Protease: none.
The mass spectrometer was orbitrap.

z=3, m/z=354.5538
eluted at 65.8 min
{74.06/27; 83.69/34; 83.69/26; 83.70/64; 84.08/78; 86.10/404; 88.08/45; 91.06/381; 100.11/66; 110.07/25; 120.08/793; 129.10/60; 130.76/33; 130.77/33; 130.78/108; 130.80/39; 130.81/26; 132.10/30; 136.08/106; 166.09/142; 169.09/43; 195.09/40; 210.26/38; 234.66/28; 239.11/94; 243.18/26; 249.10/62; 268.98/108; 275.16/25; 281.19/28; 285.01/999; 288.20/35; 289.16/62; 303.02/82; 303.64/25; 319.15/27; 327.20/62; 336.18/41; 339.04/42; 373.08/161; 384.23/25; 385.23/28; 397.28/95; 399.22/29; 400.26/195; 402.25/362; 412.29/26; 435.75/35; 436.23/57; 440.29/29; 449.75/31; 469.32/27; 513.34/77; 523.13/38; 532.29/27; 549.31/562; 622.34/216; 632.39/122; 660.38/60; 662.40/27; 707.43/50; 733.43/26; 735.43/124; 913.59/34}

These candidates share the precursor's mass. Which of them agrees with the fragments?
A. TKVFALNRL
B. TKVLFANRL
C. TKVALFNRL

Choice C (TKVALFNRL). The b and y ion matches total 4 for A, 4 for B and 9 for C.

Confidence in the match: 99%
Peak identities:
- 120.08: Imm-F
- 549.31: y4
- 86.10: Imm-L/I
- 402.25: y3
- 400.26: b4
- 84.08: Imm-K-NH3
- 513.34: b5
- 288.20: y2
- 132.10: y1
- 662.40: y5
- 532.29: y4-NH3
- 74.06: a1
- 412.29: int KVAL
- 733.43: y6
- 275.16: y4²⁺
- 384.23: y3-H2O